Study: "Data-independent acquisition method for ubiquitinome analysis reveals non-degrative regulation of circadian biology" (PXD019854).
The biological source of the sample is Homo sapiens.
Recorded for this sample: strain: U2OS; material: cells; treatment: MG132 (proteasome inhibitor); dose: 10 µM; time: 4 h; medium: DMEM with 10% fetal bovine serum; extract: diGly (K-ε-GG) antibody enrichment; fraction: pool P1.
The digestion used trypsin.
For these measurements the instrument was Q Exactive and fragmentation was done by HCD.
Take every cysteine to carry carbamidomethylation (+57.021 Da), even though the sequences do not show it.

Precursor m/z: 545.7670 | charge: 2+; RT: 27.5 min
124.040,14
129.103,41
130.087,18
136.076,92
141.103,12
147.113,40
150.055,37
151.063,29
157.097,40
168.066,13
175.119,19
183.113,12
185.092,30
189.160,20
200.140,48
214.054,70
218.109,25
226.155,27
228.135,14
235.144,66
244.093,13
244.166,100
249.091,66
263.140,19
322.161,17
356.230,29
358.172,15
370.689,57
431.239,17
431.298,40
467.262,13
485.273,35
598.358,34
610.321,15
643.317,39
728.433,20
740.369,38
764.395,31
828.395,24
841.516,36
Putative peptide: VYAM(+15.99)YNSVK
Reliability: fairly confident, 90%
PTMs: oxidation on M4
Elemental formula: C49H75N11O15S
Theoretical neutral mass: 1089.5165 Da
Precursor mass error: +2.7 ppm
Matched intensity: 26%
Cleavages seen: 3 of 8
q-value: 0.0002
Protein match: Fibronectin type III domain-containing protein 3B (FNDC3B, Q53EP0)
Organism: Homo sapiens
Neutral mass: 1089.519 Da
Fragment annotation: imm(Y) at 136.076 | a2 at 235.144 | y1-H2O at 129.103 | y1 at 147.113 | y7-CH4SO at 764.395 | y7 at 828.395 | b2 at 263.140 | y1-NH3 at 130.087 | y5 at 610.321